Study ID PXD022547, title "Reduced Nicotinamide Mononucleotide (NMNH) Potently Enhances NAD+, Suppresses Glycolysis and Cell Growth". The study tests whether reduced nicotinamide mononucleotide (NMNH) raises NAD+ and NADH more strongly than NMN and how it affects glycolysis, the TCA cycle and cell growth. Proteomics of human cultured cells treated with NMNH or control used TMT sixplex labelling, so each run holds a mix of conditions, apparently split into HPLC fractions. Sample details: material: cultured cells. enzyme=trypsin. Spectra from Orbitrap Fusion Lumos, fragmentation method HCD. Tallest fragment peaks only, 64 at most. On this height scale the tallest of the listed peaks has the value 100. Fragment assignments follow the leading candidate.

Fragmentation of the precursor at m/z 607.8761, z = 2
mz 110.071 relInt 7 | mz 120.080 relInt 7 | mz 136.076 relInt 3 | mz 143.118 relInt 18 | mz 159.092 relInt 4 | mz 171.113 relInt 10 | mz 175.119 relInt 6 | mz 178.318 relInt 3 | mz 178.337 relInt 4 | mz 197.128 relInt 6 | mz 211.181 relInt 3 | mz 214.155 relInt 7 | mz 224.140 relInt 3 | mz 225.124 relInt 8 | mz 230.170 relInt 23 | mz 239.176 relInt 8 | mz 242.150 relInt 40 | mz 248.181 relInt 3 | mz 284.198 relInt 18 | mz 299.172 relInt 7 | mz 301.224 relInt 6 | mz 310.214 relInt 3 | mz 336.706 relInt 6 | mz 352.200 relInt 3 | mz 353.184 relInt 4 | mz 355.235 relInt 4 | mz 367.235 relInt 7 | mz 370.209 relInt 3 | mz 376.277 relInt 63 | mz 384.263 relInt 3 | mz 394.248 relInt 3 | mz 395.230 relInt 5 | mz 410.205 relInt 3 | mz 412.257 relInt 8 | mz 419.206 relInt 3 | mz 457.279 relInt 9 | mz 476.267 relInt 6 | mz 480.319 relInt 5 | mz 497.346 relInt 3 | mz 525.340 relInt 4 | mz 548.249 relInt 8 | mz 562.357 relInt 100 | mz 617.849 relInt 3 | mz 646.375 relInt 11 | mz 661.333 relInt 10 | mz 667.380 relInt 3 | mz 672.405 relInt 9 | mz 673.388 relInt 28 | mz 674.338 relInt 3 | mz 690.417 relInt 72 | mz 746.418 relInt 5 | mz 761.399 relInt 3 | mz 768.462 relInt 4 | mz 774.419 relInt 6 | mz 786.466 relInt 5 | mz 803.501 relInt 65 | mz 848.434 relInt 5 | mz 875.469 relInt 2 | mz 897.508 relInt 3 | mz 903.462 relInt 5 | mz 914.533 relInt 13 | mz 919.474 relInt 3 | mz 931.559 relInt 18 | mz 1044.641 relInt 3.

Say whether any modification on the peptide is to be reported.
Yes, list a TMT 6/10/11-plex tag on K8.

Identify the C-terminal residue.
K, lysine.

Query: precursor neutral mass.
1213.738 Da = 2 × (m/z − 1.00728).

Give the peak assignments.
y1 +K(tmt): 376.277
y2 +W: 562.357
y3 +Q: 690.417
y4 +L: 803.501
y5 +Q: 931.559
y6 +L: 1044.641
b2 +GL: 171.113
b3 +L: 284.198
b4 +Q: 412.257
b5 +L: 525.340
y3-H2O: 672.405
y3-NH3: 673.388
y5-NH3: 914.533
b4-H2O: 394.248
b4-NH3: 395.230
a2: 143.118
a4: 384.263
a5: 497.346
int(LQ-CO): 214.155
int(LQ): 242.150
int(LLQ): 355.235
int(QLQ): 370.209
Imm-W: 159.092
whole tag: 230.170

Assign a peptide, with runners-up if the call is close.
GLLQLQWK(tmt)
Est. probability: 99%

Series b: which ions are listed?
b2, b3, b4 and b5.

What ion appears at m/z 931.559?
That peak, m/z 931.559, is y5: the last 5 residues (QLQWK), charge 1+.

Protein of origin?
Mitochondrial import receptor subunit TOM70 (TOMM70, O94826), residues 517 to 524.